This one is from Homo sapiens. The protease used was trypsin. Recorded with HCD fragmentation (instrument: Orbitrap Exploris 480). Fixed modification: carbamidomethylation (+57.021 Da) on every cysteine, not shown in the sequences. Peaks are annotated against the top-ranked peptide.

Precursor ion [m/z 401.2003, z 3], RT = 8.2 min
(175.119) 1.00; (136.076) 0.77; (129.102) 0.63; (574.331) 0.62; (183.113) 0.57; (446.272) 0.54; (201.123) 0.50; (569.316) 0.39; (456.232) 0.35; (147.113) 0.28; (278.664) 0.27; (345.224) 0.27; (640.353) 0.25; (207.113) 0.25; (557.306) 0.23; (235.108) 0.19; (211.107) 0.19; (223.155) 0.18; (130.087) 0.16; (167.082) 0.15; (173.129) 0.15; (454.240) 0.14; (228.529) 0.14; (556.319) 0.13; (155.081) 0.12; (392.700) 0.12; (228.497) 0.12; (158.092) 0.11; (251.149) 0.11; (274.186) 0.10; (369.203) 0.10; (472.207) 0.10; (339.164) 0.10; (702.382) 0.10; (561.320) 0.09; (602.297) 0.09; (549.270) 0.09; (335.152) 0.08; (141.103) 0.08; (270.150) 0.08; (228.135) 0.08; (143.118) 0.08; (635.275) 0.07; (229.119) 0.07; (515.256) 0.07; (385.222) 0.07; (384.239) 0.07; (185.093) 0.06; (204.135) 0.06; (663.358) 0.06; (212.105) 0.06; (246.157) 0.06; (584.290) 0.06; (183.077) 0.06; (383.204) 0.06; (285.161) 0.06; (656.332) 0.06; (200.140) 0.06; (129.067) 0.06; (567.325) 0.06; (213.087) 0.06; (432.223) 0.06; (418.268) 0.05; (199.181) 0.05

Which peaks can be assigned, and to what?
175.119 = y1, 335.152 = y2, 472.207 = y3, 635.275 = y4, 454.240 = b4, 567.325 = b5, 158.092 = y1-NH3, 136.076 = Y immonium

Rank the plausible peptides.
RPAEIYHCR
Assignment confidence: firm

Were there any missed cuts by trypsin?
No site was missed.

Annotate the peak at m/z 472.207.
At m/z 472.207 the ion is y3, which denotes the last 3 residues (HCR), charge 1+.